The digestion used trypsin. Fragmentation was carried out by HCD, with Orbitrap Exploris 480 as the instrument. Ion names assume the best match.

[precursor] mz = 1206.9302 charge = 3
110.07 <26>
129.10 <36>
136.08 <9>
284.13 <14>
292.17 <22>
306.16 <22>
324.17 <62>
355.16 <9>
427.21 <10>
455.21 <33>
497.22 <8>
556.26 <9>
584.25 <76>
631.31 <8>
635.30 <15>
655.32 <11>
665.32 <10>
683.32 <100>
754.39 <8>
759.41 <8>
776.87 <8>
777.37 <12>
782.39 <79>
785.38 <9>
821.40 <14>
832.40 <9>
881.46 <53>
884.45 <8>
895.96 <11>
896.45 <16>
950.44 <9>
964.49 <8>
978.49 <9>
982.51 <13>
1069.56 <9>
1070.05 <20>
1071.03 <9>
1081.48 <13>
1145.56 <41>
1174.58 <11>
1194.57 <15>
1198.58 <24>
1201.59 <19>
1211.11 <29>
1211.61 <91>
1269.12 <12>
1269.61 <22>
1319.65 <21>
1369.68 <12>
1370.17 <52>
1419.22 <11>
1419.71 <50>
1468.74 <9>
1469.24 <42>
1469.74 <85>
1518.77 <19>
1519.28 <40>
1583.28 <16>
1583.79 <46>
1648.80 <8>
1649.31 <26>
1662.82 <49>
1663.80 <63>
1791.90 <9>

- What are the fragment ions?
  110.07 immonium H, 136.08 immonium Y, 284.13 internal-DPA, 292.17 internal-YK, 306.16 b3-H2O+, 324.17 b3+, 355.16 internal-PADA, 455.21 b4+, 497.22 internal-HMEV, 556.26 a5+, 584.25 b5+, 631.31 internal-PADALY, 635.30 y6+, 655.32 a6+, 665.32 b6-H2O+, 683.32 b6+, 754.39 a7+, 776.87 b15++, 777.37 b15++ isotope, 782.39 b7+, 821.40 y8+, 881.46 b8+, 895.96 y17++, 896.45 y17++ isotope, 950.44 y9+, 964.49 b9-H2O+, 982.51 b9+, 1069.56 y20++, 1071.03 b20++, 1081.48 y10+, 1194.57 y11+, 1198.58 b11+, 1211.11 y23++, 1369.68 y26++, 1419.22 y27++, 1468.74 y28++, 1662.82 y16+

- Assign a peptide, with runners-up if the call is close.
  VSHMEVVVTTDPADALYKPSANVLMESVGQSMGR, confident

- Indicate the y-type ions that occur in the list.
  y6, y8, y9, y10, y11, y16, y17, y20, y23, y26, y27 and y28.